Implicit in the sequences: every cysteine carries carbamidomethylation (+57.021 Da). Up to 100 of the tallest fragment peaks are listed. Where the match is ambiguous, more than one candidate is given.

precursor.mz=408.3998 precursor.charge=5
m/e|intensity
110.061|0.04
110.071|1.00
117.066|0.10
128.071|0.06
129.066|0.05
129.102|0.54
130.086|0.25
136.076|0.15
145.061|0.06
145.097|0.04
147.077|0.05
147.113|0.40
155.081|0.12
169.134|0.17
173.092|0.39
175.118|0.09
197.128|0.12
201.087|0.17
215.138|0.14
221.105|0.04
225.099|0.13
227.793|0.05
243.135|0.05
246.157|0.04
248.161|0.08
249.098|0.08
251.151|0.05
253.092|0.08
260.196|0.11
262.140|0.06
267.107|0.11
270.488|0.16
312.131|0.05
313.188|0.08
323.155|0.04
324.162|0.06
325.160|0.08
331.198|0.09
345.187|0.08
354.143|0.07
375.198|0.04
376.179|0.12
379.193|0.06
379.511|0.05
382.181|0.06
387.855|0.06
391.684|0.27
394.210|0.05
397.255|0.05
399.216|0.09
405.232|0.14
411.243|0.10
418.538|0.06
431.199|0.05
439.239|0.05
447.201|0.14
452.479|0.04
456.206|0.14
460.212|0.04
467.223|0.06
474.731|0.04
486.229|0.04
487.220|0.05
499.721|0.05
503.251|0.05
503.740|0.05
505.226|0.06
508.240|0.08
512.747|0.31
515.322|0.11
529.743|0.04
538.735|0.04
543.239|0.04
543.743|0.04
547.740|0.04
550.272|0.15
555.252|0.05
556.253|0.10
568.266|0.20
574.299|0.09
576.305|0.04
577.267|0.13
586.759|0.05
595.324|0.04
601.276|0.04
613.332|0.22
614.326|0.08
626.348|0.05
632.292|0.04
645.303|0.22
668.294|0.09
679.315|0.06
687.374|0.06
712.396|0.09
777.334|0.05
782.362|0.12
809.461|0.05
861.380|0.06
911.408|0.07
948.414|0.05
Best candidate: GSSHVKDEHDHPVSEHLK
Confidence: 0.90
Close rivals: none in contention
Modifications: none | Chemical formula: C86H132N28O30 | Theoretical neutral mass: 2036.9664 Da | Precursor mass error: -1.9 ppm | Protein match: PHD finger protein 3 (Phf3, B2RQG2) | Residues: 617-634 | Species: Mus musculus | Precursor neutral mass: 2036.963 Da | Order taken from the database: G1-S2, S3-H11, S14-E15
Explained peaks:
110.071: Imm-H
117.066: a2
129.102: y1-H2O
130.086: y1-NH3
145.061: b2
147.113: y1
260.196: y2
270.488: y7^3
312.131: int SSH
354.143: int SEH
397.255: y3
405.232: y7^2
467.223: int SEHL
595.324: y5-H2O
613.332: y5
712.396: y6
809.461: y7
Further peaks fit a co-eluting peptide: AEIEHHEMTK/3 at m/z 408.86, with b2 201.087, y2 248.161, y4 508.240, y5 645.303, y6 782.362, y7 911.408

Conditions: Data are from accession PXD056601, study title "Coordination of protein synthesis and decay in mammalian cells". This sample is of Mus musculus origin. Digested with trypsin. Fragmentation by HCD; spectra measured on Orbitrap Exploris 480.